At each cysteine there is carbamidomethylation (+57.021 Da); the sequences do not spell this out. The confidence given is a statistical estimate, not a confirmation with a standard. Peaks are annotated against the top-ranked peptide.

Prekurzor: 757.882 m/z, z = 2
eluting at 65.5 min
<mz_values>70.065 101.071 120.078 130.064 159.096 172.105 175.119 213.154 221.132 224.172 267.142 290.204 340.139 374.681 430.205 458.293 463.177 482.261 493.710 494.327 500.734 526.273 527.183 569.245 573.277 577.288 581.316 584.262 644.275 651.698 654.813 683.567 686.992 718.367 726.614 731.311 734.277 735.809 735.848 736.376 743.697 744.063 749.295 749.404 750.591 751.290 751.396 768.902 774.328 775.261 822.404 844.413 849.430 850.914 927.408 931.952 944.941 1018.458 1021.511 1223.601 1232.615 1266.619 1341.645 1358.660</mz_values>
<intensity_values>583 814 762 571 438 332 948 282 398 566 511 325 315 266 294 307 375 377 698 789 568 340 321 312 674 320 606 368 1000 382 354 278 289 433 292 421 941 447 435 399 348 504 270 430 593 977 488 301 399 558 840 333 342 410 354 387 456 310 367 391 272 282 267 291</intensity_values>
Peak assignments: none made
Hits: no confident match
Measured neutral mass: 1513.749 Da

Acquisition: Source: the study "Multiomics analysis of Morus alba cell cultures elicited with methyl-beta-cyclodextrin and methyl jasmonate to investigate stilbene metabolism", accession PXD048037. Sampled organism(s): Morus alba. Sample conditions: material: suspension culture cells; extract: total protein, phenol extraction, tryptic digest. The proteins were cleaved with trypsin. Instrument: 6550 iFunnel Q-TOF LC/MS; fragmentation: CID.